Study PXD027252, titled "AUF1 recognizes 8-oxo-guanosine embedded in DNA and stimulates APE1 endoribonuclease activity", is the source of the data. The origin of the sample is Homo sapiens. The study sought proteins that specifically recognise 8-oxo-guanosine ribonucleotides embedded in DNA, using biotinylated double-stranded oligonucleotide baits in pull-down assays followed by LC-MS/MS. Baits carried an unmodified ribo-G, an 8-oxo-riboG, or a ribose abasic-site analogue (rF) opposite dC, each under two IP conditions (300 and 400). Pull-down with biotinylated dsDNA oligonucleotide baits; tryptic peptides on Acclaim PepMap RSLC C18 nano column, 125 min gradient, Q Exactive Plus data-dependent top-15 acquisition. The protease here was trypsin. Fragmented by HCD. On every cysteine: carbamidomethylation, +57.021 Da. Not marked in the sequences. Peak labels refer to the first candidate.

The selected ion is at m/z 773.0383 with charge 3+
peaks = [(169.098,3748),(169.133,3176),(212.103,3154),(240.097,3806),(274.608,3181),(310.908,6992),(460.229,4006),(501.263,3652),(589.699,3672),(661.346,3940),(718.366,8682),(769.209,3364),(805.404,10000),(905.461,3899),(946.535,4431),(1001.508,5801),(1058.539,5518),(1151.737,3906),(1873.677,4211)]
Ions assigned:
y7 661.346
y8 718.366
y9 805.404
y11 1001.508
y11(2+) 501.263
y12 1058.539
int(AP) 169.098
int(GGP) 212.103
Suggested sequence: TGSETPQAPM(ox)SGVGPVSGGPGGFGR(me)
Assignment confidence: outside chance
Measured neutral mass: 2316.093 Da